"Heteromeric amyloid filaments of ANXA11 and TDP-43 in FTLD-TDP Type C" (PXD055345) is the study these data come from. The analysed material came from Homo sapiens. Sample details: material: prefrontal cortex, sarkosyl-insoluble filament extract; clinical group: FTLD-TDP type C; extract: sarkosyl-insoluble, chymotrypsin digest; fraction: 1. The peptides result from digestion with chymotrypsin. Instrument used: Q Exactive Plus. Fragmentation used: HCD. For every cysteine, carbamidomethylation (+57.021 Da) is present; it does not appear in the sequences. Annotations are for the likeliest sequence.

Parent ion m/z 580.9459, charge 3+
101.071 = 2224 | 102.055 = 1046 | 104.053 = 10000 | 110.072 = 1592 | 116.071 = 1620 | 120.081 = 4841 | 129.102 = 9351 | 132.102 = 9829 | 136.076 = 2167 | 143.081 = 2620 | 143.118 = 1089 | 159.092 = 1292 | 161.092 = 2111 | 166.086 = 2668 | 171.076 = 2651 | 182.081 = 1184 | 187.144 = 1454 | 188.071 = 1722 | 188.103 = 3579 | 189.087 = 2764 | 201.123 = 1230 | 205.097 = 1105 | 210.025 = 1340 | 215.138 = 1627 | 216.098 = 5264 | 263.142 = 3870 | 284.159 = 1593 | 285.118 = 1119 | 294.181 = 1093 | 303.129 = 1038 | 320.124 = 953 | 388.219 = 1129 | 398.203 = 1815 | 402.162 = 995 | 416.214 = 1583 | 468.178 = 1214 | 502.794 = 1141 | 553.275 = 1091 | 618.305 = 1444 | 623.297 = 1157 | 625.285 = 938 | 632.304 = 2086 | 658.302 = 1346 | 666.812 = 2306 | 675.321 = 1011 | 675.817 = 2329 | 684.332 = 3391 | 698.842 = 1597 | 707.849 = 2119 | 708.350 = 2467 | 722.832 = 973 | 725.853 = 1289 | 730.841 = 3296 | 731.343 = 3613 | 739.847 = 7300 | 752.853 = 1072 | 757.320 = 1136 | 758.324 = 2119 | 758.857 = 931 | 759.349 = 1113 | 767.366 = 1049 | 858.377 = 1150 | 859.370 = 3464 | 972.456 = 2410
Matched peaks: 132.102 [y1], 263.142 [y2], 216.098 [b2], 402.162 [b4], 632.304 [b11++], 675.817 [b12++], 739.847 [b13++], 725.853 [y12-H2O++], 623.297 [b11-H2O++], 666.812 [b12-H2O++], 730.841 [b13-H2O++], 188.103 [a2], 416.214 [internal TGEK], 101.071 [imm. Q], 102.055 [imm. E], 104.053 [imm. M], 731.343 [b13-H2O++ M+1]
Ranking:
1. NTGEKTTM(+15.99)RDLSQML: 0.90
Calculated mass: 1739.8182 Da
Explained intensity: 42%
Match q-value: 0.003
Observed mass: 1739.816 Da
Cleavage: one end was not made by the enzyme